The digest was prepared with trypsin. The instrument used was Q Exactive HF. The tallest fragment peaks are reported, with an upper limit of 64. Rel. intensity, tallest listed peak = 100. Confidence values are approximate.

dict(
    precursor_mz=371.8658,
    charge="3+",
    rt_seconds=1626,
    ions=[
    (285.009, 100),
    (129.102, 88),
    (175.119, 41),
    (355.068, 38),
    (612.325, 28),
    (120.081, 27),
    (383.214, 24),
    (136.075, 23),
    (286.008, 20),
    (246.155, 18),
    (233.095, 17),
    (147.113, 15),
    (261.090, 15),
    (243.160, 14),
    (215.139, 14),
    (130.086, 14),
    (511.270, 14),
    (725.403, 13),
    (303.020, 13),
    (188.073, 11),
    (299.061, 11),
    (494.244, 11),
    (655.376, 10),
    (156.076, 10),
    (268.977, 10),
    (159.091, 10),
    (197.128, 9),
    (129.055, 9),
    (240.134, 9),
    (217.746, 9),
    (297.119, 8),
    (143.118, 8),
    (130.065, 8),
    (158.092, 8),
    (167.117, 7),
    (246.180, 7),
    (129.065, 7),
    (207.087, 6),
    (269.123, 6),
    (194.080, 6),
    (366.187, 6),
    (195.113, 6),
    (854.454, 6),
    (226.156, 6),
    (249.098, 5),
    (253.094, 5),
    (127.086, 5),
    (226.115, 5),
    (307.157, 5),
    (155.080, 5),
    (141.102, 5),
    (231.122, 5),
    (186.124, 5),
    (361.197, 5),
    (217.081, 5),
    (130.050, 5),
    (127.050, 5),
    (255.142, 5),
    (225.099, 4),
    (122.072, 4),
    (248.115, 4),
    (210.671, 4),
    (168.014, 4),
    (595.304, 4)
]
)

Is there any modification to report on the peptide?
None to report.

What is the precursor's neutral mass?
Taking the proton mass 1.00728 off the m/z and then multiplying by 3 gives 1112.576 Da.

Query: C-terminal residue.
R, that is, arginine.

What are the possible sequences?
KMEITQHAR (99%)

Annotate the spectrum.
y1 (175.119) | y5 (612.325) | y3 (383.214) | y2 (246.155) | y4 (511.270) | y6 (725.403) | y4-NH3 (494.244) | y1-NH3 (158.092) | b6++ (366.187) | y7 (854.454) | y5-NH3 (595.304)